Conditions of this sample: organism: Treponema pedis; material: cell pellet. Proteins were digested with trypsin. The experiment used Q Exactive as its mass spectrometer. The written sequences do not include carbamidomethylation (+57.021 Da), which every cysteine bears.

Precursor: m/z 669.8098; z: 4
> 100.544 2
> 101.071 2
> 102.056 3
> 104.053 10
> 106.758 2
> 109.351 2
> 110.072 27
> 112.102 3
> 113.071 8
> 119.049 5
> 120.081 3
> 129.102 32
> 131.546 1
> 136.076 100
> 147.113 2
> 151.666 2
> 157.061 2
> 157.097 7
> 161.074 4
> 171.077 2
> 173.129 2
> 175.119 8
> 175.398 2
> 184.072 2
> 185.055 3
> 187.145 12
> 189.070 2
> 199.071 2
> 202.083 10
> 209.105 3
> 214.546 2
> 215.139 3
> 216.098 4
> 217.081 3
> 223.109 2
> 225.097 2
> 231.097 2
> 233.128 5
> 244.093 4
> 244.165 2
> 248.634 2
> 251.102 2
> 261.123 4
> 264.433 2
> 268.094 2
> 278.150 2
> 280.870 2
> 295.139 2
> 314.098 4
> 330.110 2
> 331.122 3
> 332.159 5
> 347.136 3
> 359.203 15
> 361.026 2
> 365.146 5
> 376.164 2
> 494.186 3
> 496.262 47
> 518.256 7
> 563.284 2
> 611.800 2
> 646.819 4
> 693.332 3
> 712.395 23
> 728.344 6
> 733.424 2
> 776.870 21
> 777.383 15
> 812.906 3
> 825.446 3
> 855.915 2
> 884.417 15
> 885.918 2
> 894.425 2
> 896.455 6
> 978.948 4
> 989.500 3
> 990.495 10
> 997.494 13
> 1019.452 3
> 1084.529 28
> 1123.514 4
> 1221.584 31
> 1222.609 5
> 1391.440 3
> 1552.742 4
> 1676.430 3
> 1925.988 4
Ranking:
* GVYSNEAGMGSAPYAHSTAITDHPSR - 0.99
PTMs: none | Calculated monoisotopic mass: 2675.2034 Da | Precursor error: +2.5 ppm | Cleavages seen: 13 of 25 | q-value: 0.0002 | Measured neutral mass: 2675.210 Da
Explained peaks:
102.056 E immonium
104.053 M immonium
110.072 H immonium
129.102 a(2)
136.076 Y immonium
157.097 b(2)
161.074 GM-CO internal
175.119 y(1)
184.072 SN-H2O internal
187.145 IT-CO internal
189.070 GM internal
199.071 TD-H2O internal
202.083 SN internal
209.105 AH internal
215.139 IT internal
216.098 GSA internal
217.081 TD internal
223.109 YS-CO internal
225.097 HS internal
233.128 PY-CO internal
244.093 NE internal
248.634 y(4)^2+
251.102 YS internal
261.123 PY internal
331.122 SNE internal
332.159 APY internal
347.136 MGSA internal
359.203 y(3)
365.146 YSN internal
494.186 YSNE internal
496.262 y(4)
518.256 y(14)^3+
646.819 y(12)^2+
728.344 y(13)^2+
776.870 y(14)^2+
855.915 y(16)^2+
884.417 y(17)^2+
896.455 y(8)
997.494 y(9)
1084.529 y(10)
1221.584 y(11)
1552.742 y(14)